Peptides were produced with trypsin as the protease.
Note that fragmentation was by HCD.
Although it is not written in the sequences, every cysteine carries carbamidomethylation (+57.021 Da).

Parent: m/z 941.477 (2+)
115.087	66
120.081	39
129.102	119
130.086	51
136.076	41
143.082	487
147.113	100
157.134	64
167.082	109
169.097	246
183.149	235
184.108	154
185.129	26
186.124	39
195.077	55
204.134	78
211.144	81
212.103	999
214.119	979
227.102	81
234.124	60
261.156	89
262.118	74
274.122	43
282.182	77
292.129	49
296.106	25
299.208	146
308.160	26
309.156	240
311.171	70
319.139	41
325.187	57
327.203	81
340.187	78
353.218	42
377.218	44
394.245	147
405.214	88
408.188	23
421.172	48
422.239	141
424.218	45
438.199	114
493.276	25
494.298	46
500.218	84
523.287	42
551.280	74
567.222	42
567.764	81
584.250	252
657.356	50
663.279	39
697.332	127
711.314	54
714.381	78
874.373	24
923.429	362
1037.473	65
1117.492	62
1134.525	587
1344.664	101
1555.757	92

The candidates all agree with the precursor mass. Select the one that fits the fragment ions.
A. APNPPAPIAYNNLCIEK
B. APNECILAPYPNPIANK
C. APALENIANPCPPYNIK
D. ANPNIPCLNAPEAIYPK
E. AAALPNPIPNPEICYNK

E fits best. Matches (b and y ions) = 2 for A, 3 for B, 3 for C, 1 for D and 14 for E.

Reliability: 0.99
Assigned peaks: 212.103 is internal-PN, 214.119 is b3, 1134.525 is y9, 143.082 is b2, 923.429 is y7, 584.250 is y4, 309.156 is internal-PNP, 183.149 is internal-LP-CO, 184.108 is internal-PN-CO, 299.208 is a4, 422.239 is internal-LPNP, 697.332 is y5, 129.102 is y1-H2O, 438.199 is internal-PNPE, 1344.664 is y11, 147.113 is y1, 1555.757 is y13, 261.156 is y2, 500.218 is internal-PEIC, 227.102 is internal-PE, 327.203 is b4, 567.764 is y9++, 211.144 is internal-LP, 340.187 is internal-PEI, 282.182 is internal-ALP, 551.280 is internal-PNPEI, 115.087 is a2, 1037.473 is y8, 157.134 is internal-AL-CO, 1117.492 is y9-NH3, 325.187 is internal-LPN, 711.314 is internal-PNPEIC, 130.086 is y1-NH3, 424.218 is y3, 274.122 is internal-IC, 567.222 is y4-NH3, 353.218 is internal-AALP, 136.076 is imm(Y), 663.279 is internal-PEICY, 186.124 is a3, 185.129 is internal-AL